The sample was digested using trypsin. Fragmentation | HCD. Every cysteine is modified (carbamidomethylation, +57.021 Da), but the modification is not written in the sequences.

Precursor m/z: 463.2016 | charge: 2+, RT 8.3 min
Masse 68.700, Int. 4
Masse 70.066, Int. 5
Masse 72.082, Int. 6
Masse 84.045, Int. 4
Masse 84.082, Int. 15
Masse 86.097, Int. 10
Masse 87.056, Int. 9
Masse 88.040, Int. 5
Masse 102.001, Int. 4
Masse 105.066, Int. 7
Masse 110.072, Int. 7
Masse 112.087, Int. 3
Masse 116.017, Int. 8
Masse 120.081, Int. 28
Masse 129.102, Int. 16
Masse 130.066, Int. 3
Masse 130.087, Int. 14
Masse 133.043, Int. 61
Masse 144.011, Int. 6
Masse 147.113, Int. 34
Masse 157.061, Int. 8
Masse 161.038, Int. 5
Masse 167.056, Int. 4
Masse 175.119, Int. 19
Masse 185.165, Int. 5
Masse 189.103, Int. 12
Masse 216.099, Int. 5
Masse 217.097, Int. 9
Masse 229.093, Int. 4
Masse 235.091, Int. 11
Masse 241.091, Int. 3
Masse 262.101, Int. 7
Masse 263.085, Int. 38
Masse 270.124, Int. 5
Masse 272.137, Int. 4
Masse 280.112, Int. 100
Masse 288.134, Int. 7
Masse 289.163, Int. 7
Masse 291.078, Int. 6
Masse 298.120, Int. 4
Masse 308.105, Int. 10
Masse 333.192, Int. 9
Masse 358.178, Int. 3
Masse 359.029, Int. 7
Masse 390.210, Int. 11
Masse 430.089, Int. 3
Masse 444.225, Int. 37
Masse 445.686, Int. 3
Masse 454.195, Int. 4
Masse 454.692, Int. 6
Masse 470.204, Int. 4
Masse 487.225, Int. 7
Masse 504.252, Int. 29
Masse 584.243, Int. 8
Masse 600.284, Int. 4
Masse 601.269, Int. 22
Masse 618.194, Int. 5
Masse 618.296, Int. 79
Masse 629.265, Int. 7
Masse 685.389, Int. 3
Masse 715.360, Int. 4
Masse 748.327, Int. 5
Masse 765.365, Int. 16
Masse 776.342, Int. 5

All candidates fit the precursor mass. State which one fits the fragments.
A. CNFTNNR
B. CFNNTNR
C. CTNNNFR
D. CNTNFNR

Option B: CFNNTNR. b and y ions matched in the spectrum: 4 for A, 7 for B, 2 for C and 3 for D.

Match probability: 0.99
Interpreted peaks: 175.119 [y1], 289.163 [y2], 390.210 [y3], 504.252 [y4], 618.296 [y5], 765.365 [y6], 308.105 [b2], 272.137 [y2-NH3], 487.225 [y4-NH3], 600.284 [y5-H2O], 601.269 [y5-NH3], 133.043 [a1], 280.112 [a2], 454.195 [precursor-H2O 2+], 454.692 [precursor-NH3 2+], 216.099 [internal NT], 229.093 [internal NN], 87.056 [imm. N], 112.087 [imm. R-NH3], 120.081 [imm. F]